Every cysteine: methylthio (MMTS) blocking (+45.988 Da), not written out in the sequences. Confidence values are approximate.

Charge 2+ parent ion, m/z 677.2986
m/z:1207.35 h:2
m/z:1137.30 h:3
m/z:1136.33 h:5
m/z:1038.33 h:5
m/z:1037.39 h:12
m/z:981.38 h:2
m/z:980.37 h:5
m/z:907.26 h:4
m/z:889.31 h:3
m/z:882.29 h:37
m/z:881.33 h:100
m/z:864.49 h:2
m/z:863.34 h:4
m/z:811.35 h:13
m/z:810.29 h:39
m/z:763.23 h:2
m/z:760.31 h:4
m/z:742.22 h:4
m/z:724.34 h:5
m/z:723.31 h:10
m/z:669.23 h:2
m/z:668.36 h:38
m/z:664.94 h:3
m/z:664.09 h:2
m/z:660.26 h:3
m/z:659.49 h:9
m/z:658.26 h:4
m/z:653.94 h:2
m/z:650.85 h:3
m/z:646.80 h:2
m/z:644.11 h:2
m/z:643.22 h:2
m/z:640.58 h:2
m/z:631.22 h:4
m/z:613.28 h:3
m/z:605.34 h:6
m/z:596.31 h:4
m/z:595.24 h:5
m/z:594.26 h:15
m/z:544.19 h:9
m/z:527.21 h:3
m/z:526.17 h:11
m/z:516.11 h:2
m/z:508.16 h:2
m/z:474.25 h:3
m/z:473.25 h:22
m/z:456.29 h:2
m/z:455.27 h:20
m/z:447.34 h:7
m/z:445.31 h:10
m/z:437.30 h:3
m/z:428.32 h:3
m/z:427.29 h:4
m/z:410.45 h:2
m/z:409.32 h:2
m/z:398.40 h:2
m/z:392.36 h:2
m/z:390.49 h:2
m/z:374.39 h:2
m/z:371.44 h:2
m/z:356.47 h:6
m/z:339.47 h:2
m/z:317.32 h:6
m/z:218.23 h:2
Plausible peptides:
1) SGGDGVASEFGGDAK: 0.99
Calculated mass: 1352.5844 Da
Error: -1.3 ppm
Matched intensity: 83%
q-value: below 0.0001
From protein: 3-hydroxyacyl-CoA dehydrogenase type-2 (BEMITA_LOCUS2144, A0A9P0A2A0)
Protein positions: 39-53
Stretches of unproven order: S1-G2, G3-D4, G11-D13
Fragment annotation:
mz,ion
881.33,y9+
810.29,y8+
668.36,parent-H2O++
882.29,y9+ 13C
473.25,b6+
455.27,b6-H2O+
594.26,y6+
811.35,y8+ 13C
1037.39,y11+
526.17,b7-H2O+
723.31,y7+
445.31,a6+
544.19,b7+
447.34,y5+
605.34,y13++
980.37,y10+
1136.33,b13+
724.34,y7+ 13C
595.24,y6+ 13C
1038.33,y11+ 13C
742.22,b9-H2O+
863.34,y9-H2O+
760.31,b9+
907.26,b10+
631.22,b8+
613.28,b8-H2O+
1137.30,b13+ 13C
474.25,b6+ 13C
889.31,b10-H2O+
527.21,b7-H2O+ 13C
456.29,b6-H2O+ 13C
218.23,y2+
864.49,y9-H2O+ 13C
981.38,y10+ 13C
1207.35,b14+

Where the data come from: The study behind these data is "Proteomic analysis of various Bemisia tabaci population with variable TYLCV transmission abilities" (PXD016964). Biological source: Bemisia tabaci. Sample conditions: material: whole adult insects; medium: cotton seedlings. Digestion was done with trypsin. Source instrument: LTQ Orbitrap Velos. Expect fragment mass errors of up to 0.5 m/z.